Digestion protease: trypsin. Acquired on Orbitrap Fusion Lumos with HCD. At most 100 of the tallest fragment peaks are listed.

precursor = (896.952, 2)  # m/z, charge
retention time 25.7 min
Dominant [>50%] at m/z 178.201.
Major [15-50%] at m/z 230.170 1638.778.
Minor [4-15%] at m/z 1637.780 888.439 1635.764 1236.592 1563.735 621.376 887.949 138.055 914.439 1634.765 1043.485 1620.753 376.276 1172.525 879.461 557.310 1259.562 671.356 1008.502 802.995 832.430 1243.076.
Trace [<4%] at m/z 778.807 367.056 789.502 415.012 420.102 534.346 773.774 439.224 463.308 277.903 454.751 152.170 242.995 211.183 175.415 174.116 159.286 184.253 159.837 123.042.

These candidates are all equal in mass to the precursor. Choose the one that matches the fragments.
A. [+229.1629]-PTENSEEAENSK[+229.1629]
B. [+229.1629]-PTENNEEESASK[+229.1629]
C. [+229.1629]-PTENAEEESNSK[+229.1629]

[+229.1629]-PTENNEEESASK[+229.1629] (B). Looking at matched b and y ions, we get 5 for A, 13 for B and 5 for C.

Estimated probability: 0.99
Matched peaks: tag ion 230.170, y1 376.276, y2 463.308, y3 534.346, b3 557.310, y4 621.376, b4 671.356, y6 879.461, precursor-18(2+) 887.949, precursor-17(2+) 888.439, b6 914.439, y7 1008.502, b7 1043.485, b8 1172.525, y9 1236.592, b9 1259.562